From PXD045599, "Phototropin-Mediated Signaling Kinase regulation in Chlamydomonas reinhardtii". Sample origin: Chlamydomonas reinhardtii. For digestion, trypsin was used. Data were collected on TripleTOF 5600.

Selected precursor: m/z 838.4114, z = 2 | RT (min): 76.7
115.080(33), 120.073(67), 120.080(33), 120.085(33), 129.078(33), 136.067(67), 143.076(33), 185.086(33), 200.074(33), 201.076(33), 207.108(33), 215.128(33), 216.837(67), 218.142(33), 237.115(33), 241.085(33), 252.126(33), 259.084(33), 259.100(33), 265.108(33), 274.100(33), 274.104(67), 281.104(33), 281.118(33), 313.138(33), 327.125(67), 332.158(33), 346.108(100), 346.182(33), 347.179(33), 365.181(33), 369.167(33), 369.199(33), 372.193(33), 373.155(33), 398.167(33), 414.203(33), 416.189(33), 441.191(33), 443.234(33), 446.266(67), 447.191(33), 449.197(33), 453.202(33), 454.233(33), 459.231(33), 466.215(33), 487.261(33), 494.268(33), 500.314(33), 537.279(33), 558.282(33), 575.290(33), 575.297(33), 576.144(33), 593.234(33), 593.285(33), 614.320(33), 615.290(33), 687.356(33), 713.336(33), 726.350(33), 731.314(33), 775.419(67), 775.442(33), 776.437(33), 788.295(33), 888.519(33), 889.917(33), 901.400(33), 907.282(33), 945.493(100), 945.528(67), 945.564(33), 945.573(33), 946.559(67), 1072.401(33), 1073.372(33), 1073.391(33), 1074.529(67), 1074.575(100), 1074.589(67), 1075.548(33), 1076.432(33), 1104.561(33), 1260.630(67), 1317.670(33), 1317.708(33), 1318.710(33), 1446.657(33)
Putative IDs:
1) AASEGWEGLSLEEVAK - 0.99
Formula: C73H114N18O27
Calculated monoisotopic mass: 1674.8101 Da
Precursor error: -1.1 ppm
Intensity explained: 17%
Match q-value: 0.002
Specificity: one end was not made by the enzyme
Interpreted peaks: 398.167 = b5-18, 446.266 = y4, 558.282 = y5-17, 575.297 = y5, 731.314 = b7, 775.419 = y7, 888.519 = y8, 901.400 = b9, 945.528 = y9, 1074.575 = y10, 1260.630 = y11, 1317.670 = y12